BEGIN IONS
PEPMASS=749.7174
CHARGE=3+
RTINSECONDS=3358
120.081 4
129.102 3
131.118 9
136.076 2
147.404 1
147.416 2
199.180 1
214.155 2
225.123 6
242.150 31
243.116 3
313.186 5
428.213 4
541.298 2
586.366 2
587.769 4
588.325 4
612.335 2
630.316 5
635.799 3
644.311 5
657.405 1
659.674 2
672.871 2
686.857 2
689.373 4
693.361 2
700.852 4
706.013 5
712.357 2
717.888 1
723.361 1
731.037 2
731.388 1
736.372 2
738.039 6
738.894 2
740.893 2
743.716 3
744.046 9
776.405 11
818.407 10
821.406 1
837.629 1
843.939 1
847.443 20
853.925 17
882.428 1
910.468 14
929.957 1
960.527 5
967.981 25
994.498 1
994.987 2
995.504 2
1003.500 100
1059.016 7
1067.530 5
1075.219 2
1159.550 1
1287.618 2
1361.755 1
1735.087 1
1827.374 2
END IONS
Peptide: LQADLAC(+57.02)MRDLIASTVQWR
ID confidence: 0.99
Runners-up: n/a
Formula: C96H159N29O29S2 | Error: +0.2 ppm | Matched intensity: 80% | Bond coverage: 13 of 18 | Residues whose order the peaks leave open: C7-M8, R9-D10, V16-R19
Assigned peaks: 214.155 -> a2, 225.123 -> b2-NH3, 242.150 -> b2, 313.186 -> b3, 428.213 -> b4, 541.298 -> b5, 587.769 -> b10^2+, 588.325 -> y4, 612.335 -> b6, 635.799 -> b11-NH3^2+, 644.311 -> b11^2+, 672.871 -> y11^2+, 689.373 -> y5, 700.852 -> b12^2+, 736.372 -> b13^2+, 743.716 -> prec-H2O^3+, 744.046 -> prec-NH3^3+, 776.405 -> y6, 818.407 -> y13^2+, 821.406 -> b15-H2O^2+, 847.443 -> y7, 853.925 -> y14^2+, 910.468 -> y15^2+, 960.527 -> y8, 967.981 -> y16^2+, 994.498 -> y17-H2O^2+, 994.987 -> y17-NH3^2+, 1003.500 -> y17^2+, 1059.016 -> y18-NH3^2+, 1067.530 -> y18^2+, 1287.618 -> b11

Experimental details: Conditions of this sample: run type: standard. The fragmentation method was HCD. Source: synthetic peptides.